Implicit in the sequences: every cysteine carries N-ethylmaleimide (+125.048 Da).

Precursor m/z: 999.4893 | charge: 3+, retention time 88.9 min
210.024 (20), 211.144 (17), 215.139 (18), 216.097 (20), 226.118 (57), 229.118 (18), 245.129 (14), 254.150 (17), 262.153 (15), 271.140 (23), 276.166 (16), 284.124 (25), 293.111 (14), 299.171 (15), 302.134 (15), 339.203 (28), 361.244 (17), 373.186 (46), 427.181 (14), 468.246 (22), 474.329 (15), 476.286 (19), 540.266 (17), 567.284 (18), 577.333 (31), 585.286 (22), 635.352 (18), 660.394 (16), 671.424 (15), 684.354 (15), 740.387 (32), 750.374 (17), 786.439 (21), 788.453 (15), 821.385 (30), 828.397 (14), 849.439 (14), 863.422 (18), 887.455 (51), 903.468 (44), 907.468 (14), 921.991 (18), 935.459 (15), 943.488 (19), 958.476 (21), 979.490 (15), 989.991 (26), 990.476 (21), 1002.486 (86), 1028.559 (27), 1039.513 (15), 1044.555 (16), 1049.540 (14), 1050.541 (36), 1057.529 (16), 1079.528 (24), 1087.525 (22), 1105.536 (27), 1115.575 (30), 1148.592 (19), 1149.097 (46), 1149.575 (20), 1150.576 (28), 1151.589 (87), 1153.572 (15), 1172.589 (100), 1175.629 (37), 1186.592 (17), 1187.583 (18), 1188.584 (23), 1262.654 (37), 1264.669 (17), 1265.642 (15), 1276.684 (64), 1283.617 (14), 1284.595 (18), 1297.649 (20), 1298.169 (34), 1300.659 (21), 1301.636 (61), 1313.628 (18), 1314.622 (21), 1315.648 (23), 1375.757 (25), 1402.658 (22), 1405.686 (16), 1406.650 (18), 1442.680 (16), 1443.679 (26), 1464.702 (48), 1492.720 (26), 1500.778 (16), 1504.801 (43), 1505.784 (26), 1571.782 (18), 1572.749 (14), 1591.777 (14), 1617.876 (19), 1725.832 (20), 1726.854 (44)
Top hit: ETAFPFQPGSITEVCITFDQADLTIK [90%]
Elemental formula: C136H206N30O44S
Theoretical neutral mass: 2995.4525 Da
Source protein: Galectin-1 (Lgals1, P11762)
Position in protein: 75-100
Protein's organism: Rattus norvegicus
Order taken from the database: E1-A3, F4-Q7, P8-E13, A21-D22, T24-K26
Annotation:
- y3, 361.244
- y4, 474.329
- y6, 660.394
- y7, 788.453
- y8, 903.468
- y9, 1050.541
- y10, 1151.589
- y11, 1264.669
- y12, 1492.720
- y13, 1591.777
- b3, 302.134
- b7, 821.385
- b13, 1405.686
- y17-H2O 2+, 1002.486
- y19-H2O 2+, 1079.528
- y22-H2O 2+, 1265.642
- b3-H2O, 284.124
Apparently also in the isolation window: TLSSSTQASIEIDSLYEGIDFYTSITR (3+, m/z 999.82): b2 215.139, y2 276.166, y5 577.333, y6 740.387, y7 887.455, b11 1105.536, y9 1115.575, y10 1172.589, y11 1301.636, y12 1464.702

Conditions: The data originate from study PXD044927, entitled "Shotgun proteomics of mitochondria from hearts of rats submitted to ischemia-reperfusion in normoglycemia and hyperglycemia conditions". This one is from Rattus norvegicus. The sample: material: cardiac mitochondria; treatment: ex vivo ischemia-reperfusion; medium: hyperglycemic Krebs-Henseleit buffer. Peptides were generated by digestion with trypsin. The mass spectrometer used for acquisition was Q Exactive HF.